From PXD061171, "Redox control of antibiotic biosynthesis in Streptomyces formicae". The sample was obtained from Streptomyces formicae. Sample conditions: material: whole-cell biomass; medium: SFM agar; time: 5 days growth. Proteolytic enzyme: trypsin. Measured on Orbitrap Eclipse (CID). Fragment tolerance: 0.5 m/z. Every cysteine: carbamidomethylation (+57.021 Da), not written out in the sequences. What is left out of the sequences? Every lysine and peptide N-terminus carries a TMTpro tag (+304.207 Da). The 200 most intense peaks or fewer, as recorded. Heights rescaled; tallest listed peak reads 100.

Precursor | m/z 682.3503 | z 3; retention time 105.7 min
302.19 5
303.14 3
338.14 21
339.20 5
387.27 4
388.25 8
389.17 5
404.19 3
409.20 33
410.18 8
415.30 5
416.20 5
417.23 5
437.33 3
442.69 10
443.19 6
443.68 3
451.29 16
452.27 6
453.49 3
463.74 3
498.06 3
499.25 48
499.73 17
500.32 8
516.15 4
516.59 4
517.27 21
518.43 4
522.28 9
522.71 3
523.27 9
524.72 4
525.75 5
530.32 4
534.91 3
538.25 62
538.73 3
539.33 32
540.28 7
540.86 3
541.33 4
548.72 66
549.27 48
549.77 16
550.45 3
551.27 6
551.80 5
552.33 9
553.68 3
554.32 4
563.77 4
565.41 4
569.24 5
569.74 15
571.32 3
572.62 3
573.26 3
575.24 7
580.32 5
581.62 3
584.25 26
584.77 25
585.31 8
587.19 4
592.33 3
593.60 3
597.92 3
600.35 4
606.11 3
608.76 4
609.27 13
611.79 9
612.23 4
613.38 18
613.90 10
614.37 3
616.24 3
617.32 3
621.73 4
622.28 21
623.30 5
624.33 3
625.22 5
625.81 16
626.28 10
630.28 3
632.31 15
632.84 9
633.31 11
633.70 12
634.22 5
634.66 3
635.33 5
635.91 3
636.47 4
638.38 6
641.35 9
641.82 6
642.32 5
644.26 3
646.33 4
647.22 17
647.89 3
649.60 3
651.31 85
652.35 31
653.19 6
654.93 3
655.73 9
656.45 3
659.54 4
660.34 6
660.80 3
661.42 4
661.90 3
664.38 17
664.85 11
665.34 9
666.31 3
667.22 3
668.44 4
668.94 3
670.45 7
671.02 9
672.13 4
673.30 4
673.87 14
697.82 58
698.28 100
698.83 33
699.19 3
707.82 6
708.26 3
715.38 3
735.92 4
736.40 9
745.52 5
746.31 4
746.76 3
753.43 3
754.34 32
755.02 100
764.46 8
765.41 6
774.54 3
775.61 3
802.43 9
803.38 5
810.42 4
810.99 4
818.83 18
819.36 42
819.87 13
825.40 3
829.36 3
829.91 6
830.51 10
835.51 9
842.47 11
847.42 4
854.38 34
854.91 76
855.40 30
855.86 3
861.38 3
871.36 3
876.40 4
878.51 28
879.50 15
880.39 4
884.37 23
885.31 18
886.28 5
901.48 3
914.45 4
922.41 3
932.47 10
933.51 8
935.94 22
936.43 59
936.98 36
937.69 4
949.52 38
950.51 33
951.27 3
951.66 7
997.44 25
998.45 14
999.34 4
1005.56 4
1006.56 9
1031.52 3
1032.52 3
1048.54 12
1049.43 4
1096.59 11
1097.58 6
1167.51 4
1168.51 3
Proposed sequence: AM[Oxidation]MDDLVANLLEAYR
Certainty: leaning, 75%
Competing matches: AMM[Oxidation]DDLVANLLEAYR (doubtful, 25%)
Precursor neutral mass: 2044.029 Da
Explained peaks, taking the likeliest candidate: y2 (338.14), y3 (409.20), y3 M+1 (410.18), b2 (523.27), y4 (538.25), b7^2 (548.72), b8^2 (584.25), a3 (626.28), b9-18^2 (632.31), b9^2 (641.35), y5 (651.31), y5 M+1 (652.35), b10^2 (698.28), b11^2 (754.34), y6 (764.46), b12^2 (819.36), y14^2 (835.51), b13^2 (854.91), y7 (878.51), y7 M+1 (879.50), b5 (884.37), y8-17 (932.47), y8-17 M+1 (933.51), b14^2 (936.43), y8 (949.52), b6 (997.44), b6 M+1 (998.45), y9 (1048.54), y9 M+1 (1049.43), b7 (1096.59), b7 M+1 (1097.58), b8 (1167.51), b8 M+1 (1168.51)